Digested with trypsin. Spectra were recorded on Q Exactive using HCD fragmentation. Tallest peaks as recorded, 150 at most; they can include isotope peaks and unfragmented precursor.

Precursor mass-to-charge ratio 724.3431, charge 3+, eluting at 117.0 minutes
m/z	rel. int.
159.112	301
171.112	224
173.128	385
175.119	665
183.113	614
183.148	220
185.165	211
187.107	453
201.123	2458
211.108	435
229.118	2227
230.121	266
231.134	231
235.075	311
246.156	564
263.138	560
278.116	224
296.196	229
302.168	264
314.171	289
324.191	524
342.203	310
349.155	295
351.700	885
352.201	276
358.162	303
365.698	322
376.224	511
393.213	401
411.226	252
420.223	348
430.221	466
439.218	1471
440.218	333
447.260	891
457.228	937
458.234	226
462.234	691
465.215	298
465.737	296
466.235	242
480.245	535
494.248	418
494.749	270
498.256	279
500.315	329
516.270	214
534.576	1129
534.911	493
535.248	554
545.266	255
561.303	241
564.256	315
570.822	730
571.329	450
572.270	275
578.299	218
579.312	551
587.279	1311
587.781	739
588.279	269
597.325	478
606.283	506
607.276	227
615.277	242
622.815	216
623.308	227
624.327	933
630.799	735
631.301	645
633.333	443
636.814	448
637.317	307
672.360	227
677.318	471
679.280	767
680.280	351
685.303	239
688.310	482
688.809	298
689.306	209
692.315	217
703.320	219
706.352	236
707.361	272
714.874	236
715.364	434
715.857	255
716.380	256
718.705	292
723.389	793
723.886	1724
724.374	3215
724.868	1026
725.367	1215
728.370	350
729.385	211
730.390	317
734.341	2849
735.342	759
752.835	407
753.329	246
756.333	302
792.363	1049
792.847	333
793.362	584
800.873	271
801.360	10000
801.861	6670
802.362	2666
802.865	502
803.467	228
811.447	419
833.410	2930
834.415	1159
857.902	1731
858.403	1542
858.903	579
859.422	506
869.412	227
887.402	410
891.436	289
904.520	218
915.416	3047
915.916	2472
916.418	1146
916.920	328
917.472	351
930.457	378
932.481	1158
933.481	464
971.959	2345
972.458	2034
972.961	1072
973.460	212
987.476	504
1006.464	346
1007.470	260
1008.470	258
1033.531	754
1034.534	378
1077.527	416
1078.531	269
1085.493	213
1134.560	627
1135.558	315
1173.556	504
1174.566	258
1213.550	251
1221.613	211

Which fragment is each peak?
175.119 [y1] | 246.156 [y2] | 462.234 [y4] | 630.799 [y12^2] | 688.310 [y13^2] | 752.835 [y14^2] | 801.360 [y15^2] | 857.902 [y16^2] | 915.416 [y17^2] | 971.959 [y18^2] | 229.118 [b2] | 342.203 [b3] | 457.228 [b4] | 792.363 [y15-18^2] | 792.847 [y15-17^2] | 211.108 [b2-18] | 324.191 [b3-18] | 439.218 [b4-18] | 201.123 [a2] | 230.121 [b2 isotope] | 440.218 [b4-18 isotope] | 458.234 [b4 isotope] | 631.301 [y12^2 isotope] | 688.809 [y13^2 isotope] | 689.306 [y13^2 2nd isotope] | 801.861 [y15^2 isotope] | 802.362 [y15^2 2nd isotope] | 802.865 [y15^2 3rd isotope] | 858.403 [y16^2 isotope] | 858.903 [y16^2 2nd isotope] | 915.916 [y17^2 isotope] | 916.418 [y17^2 2nd isotope] | 916.920 [y17^2 3rd isotope] | 972.458 [y18^2 isotope] | 972.961 [y18^2 2nd isotope] | 973.460 [y18^2 3rd isotope]

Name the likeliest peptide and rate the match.
EVIDLPQ(+0.98)DAANRGEAESEAR
Confidence: confident